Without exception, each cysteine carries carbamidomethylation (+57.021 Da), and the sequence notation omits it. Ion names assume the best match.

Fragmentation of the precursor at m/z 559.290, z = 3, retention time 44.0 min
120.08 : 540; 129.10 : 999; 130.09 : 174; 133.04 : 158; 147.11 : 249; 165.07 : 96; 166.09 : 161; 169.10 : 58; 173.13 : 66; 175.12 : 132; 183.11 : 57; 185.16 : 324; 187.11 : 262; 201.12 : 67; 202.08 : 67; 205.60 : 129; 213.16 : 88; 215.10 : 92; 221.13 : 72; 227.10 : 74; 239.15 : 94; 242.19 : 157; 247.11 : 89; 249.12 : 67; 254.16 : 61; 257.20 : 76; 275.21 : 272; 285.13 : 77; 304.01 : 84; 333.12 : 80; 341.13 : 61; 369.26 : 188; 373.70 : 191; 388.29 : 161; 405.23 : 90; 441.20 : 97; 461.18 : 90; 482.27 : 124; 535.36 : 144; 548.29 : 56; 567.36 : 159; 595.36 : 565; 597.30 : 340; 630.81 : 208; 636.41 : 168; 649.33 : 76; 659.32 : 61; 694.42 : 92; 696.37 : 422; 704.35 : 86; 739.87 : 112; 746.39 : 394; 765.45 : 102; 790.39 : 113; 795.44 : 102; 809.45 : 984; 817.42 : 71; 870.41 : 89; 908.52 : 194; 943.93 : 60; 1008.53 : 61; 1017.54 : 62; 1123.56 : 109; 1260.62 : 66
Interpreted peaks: y1 = 147.11, y4 = 548.29, y5 = 649.33, y6 = 746.39, y6++ = 373.70, y7 = 817.42, y9 = 1017.54, b3 = 202.08, b4 = 333.12, b5 = 461.18, b7 = 659.32, y1-H2O = 129.10, y1-NH3 = 130.09, C(cam) immonium = 133.04
Assignment: SGGMQVVSLAPTCLQK (high)
Modifications: only the fixed ones
Chemical formula: C70H122N20O23S2
Bond coverage: 9 of 15
From protein: Astacin-like metalloendopeptidase (ASTL, Q6HA08)
Species: Homo sapiens
Order taken from the database: S1-G3, S8-L9, C13-Q15
Apparently also in the isolation window: LVRPEVDVM[Oxidation]CTAFHDNEETFLKK, 5+, precursor 559.68. Ions: b2 = 213.16, y2 = 275.21, b3 = 369.26, y3 = 388.29, y4 = 535.36, b5 = 595.36, y5 = 636.41, b6 = 694.42, y6 = 765.45, b7 = 809.45, b8 = 908.52, y8 = 1008.53, y9 = 1123.56, y10 = 1260.62

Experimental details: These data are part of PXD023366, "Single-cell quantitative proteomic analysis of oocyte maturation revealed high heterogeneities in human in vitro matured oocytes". The sample originates from Homo sapiens. Experimental condition: material: oocyte (single cell); time: germinal vesicle stage; treatment: none (immature). The digestion used trypsin. Instrument: Q Exactive HF, HCD.